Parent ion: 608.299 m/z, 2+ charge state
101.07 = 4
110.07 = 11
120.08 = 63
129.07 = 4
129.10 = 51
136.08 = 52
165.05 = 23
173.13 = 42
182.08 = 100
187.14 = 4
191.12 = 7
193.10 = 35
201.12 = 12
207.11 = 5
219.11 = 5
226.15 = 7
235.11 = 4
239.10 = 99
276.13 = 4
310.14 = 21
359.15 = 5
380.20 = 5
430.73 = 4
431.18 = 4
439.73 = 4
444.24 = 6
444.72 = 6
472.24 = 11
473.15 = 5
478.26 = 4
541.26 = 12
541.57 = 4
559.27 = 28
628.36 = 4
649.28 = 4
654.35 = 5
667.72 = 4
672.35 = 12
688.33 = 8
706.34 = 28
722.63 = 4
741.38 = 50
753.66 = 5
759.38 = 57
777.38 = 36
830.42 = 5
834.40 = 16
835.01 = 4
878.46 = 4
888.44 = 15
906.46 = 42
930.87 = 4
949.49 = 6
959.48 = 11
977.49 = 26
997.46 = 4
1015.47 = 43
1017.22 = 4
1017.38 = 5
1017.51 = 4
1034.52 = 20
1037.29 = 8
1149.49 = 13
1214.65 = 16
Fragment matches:
182.08	y1
239.10	y2
120.08	Imm-F
759.38	b7
136.08	Imm-Y
741.38	b7-H2O
1015.47	y9
173.13	a2
906.46	b8
559.27	b5
977.49	b9
310.14	y3
1034.52	b10
888.44	b8-H2O
672.35	b6
201.12	b2
541.26	b5-H2O
959.48	b9-H2O
472.24	int KDDL
191.12	int FA-CO
444.24	b4
444.72	b8-H2O^2
949.49	a9
207.11	int SF-CO
219.11	int FA
380.20	b7^2
654.35	b6-H2O
359.15	int KDD
129.07	int AG
235.11	int SF
276.13	int FAG
101.07	int AG-CO
431.18	int DDLS
878.46	a8
997.46	y9-H2O
Leading candidate: TVKDDLSFAGY
Posterior probability: 99%
Molecular formula: C55H82N12O19 | From protein: Twinfilin-2 (TWF2, Q6IBS0) | Stretches of unproven order: T1-V2, K3-D4

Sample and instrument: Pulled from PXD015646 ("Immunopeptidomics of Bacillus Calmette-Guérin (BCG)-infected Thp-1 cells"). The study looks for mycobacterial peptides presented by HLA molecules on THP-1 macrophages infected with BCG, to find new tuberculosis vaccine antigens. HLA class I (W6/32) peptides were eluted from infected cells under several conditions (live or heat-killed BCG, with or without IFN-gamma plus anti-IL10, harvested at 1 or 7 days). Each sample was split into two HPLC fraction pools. Sample details: organism: Homo sapiens infected with Mycobacterium bovis BCG; strain: THP-1; material: macrophage-like cells (PMA-differentiated); treatment: infection with BCG-GFP; extract: HLA class I-bound peptides (W6/32 immunoprecipitation); fraction: pooled even HPLC fractions. Measurement was carried out with no protease digestion. Data were collected on Orbitrap Fusion Lumos.